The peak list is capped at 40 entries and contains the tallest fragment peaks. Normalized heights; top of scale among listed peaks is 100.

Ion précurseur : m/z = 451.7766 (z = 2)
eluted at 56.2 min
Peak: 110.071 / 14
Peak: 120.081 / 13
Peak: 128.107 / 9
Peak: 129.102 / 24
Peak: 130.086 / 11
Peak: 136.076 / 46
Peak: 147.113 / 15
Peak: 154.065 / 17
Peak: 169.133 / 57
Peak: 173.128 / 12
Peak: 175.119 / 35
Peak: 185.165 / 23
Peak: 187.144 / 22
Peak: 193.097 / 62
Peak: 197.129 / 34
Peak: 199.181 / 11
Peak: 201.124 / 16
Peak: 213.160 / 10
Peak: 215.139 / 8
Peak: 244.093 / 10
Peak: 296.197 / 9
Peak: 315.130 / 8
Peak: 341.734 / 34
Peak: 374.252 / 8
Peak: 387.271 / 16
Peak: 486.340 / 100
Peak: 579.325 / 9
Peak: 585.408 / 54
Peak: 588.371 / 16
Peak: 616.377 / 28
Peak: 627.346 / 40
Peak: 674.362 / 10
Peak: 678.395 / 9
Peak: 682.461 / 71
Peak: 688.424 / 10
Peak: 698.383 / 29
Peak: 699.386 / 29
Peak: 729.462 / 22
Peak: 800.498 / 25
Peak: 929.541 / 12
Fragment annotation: 175.119 -> y1 +R, 387.271 -> y3 +VI, 486.340 -> y4 +V, 585.408 -> y5 +V, 682.461 -> y6 +P, 341.734 -> y6^2+, 193.097 -> a2, 169.133 -> PV-28 internal, 185.165 -> VI-28 internal, 197.129 -> PV internal, 213.160 -> VI internal, 296.197 -> PVV internal, 136.076 -> immonium Y
First choice: GYPVVVIR
Probability correct: 99%
Calculated mass: 901.5385 Da; Share of listed intensity explained: 56%; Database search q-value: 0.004; Observed mass: 901.539 Da; Residues whose order the peaks leave open: G1-Y2, V6-I7

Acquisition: Protease for the digest: trypsin. Instrument: Orbitrap Exploris 480, HCD.